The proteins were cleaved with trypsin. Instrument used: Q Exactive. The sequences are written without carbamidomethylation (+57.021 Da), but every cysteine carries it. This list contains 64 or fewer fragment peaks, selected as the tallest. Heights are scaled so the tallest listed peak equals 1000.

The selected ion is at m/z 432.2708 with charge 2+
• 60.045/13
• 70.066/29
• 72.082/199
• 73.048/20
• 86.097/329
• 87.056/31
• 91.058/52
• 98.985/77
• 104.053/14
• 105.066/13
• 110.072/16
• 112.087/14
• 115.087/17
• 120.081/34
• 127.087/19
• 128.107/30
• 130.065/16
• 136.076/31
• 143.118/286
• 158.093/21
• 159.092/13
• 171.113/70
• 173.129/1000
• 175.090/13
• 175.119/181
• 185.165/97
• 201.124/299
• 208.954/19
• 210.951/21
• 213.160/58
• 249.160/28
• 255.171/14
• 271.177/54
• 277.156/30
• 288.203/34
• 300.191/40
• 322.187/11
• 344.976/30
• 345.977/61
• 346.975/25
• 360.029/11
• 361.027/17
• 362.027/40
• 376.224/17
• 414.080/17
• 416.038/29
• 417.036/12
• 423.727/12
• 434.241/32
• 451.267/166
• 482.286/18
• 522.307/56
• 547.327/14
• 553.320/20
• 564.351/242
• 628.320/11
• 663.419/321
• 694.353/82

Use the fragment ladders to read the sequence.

At charge 2+, a precursor m/z of 432.2708 gives a neutral mass of 862.527 Da.

Starting from water plus a proton (19.018), the y series reads from the C-terminus:
y1 175.119: +156.101 = R
y2 288.203: +113.084 = L/I
y3 451.267: +163.064 = Y
y4 564.351: +113.084 = L/I
y5 663.419: +99.068 = V
Remaining mass between the last y ion and MH+: 200.12 = tentatively L/I + S, or T + V, order unknown

For the b series, read from the N-terminus and start from a proton (1.007):
b2 201.124: +200.117 = tentatively L/I + S, or T + V, order unknown
b3 300.191: +99.067 = V

Result: <gap 200.117>VLYLR, incomplete where a mass is shown. Any L could be I.

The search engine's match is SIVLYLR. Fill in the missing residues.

200.117 = SI (calculated 200.116)
Whole peptide: calculated 862.528 Da, measured 862.527.

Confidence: almost certain
Matched peaks: 173.129 [a2] | 86.097 [imm. L/I] | 663.419 [y5] | 201.124 [b2] | 564.351 [y4] | 72.082 [imm. V] | 175.119 [y1] | 451.267 [y3] | 185.165 [int(IV-CO)] | 213.160 [int(IV)] | 271.177 [y2-NH3] | 300.191 [b3] | 288.203 [y2] | 434.241 [y3-NH3] | 136.076 [imm. Y] | 277.156 [int(LY)] | 249.160 [int(LY-CO)] | 158.093 [y1-NH3] | 376.224 [int(VLY)] | 112.087 [imm. R-NH3] | 547.327 [y4-NH3] | 60.045 [a1]